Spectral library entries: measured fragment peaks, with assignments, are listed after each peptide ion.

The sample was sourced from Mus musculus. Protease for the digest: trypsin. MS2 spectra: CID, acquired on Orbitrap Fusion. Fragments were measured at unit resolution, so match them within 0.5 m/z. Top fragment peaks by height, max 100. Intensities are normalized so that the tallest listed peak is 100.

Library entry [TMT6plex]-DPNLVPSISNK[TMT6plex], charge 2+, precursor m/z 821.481
273.34=6; 325.45=4; 331.48=5; 344.35=7; 345.38=34 = b1; 349.46=5; 352.64=3; 359.39=12 = y1-NH3
376.37=9 = y1; 377.23=3 = y1+i; 393.42=3; 396.57=6; 406.56=2; 424.29=5 = b2-H2O; 444.36=3; 464.34=2
471.26=3; 472.44=14 = y2-H2O; 473.45=3; 478.47=3; 490.47=6 = y2; 492.34=14; 500.23=2; 506.54=3
508.45=6; 511.10=2; 515.47=3; 516.31=2; 529.42=5; 531.09=4; 534.32=10; 541.43=5
556.44=7 = b3; 559.34=32; 560.15=5; 577.48=15 = y3; 579.57=3; 594.52=7; 605.40=2; 606.54=6
607.62=3; 619.45=5; 641.51=5 = a4; 669.40=26 = b4; 674.46=4; 689.46=3; 690.52=4 = y4; 702.60=7
706.61=5; 711.55=3; 720.28=3; 740.50=8 = a5; 742.74=4; 743.81=4; 751.43=2 = b5-NH3; 752.50=2
755.58=5; 757.50=6; 766.93=2; 768.54=77 = b5; 769.45=5 = b5+i; 775.72=3; 777.43=4; 778.75=11
785.82=5; 789.50=11; 798.49=2; 799.45=3; 803.49=9; 804.60=12; 812.72=18 = parent-H2O^2; 813.53=7
856.86=2; 873.99=7; 874.65=100 = y6; 875.66=11 = y6+i; 916.60=3; 931.80=3; 952.83=3; 958.62=5
973.68=18 = y7; 975.56=2; 1005.13=4; 1029.28=2; 1047.76=5 = b8-H2O; 1065.91=7; 1142.95=3; 1143.83=2
1149.62=3; 1166.84=2; 1266.50=4; 1287.60=2; 1297.95=49 = y10; 1363.23=2; 1396.19=3; 1412.99=5
1452.06=2; 1484.09=3; 1485.03=7; 1488.09=8
P(correct): 99%